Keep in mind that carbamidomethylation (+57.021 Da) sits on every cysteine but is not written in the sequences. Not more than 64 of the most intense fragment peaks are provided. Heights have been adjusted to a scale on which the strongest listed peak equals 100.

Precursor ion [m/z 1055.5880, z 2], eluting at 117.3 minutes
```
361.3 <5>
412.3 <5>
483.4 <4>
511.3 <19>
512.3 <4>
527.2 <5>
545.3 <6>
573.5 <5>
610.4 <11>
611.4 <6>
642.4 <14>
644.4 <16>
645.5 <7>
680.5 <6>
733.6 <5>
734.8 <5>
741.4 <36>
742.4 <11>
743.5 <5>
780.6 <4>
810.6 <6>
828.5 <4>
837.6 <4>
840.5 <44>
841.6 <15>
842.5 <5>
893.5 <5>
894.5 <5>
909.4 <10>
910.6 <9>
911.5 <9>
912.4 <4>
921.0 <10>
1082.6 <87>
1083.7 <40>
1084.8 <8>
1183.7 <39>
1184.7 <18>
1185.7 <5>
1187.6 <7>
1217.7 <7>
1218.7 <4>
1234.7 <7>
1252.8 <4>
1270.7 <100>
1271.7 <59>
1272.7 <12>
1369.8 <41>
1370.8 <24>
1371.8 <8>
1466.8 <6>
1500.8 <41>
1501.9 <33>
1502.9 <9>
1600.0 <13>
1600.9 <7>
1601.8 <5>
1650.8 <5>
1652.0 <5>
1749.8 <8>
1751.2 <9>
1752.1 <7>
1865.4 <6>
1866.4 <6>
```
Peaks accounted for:
361.3 y3+
573.5 y5+
644.4 y6+
743.5 y7+
1082.6 y10+
1183.7 y11+
1270.7 y12+
1369.8 y13+
1500.8 y14+
1600.0 y15+
511.3 b6+
610.4 b7+
741.4 b8+
840.5 b9+
1466.8 b15+
1650.8 b17+
1252.8 y12-H2O+
909.4 b10-H2O+
412.3 a5+
483.4 a6+
512.3 b6+ M+1
645.5 y6+ M+1
742.4 b8+ M+1
841.6 b9+ M+1
1083.7 y10+ M+1
1184.7 y11+ M+1
1271.7 y12+ M+1
1370.8 y13+ M+1
1501.9 y14+ M+1
1600.9 y15+ M+1
1652.0 b17+ M+1
ID: VPVSGAVMVSTPQNVALVDVK, 99%
Mods: none; Formula: C93H160N24O29S; Precursor mass error: +5.2 ppm; Bonds covered: 11 of 20; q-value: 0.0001; Source protein: Iron-sulfur cluster carrier protein (B9G79_13010, A0A1Z3NAG7); Location: 149-169; Taxon: Bdellovibrio bacteriovorus; Observed mass: 2109.161 Da

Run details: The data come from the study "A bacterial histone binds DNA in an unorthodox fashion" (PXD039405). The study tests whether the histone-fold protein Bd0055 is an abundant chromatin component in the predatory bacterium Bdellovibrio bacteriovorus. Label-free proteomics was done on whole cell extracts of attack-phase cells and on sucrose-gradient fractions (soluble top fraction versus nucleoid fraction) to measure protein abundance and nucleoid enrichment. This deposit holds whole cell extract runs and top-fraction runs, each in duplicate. Sample details: organism: Bdellovibrio bacteriovorus; material: cells; extract: sucrose gradient top fraction (soluble cytosolic proteins); method: LTQ Orbitrap Velos, CID, 120 min stepped gradient. The digest was prepared with trypsin. The fragments were produced by CID. MS2 resolution: low (0.5 m/z tolerance).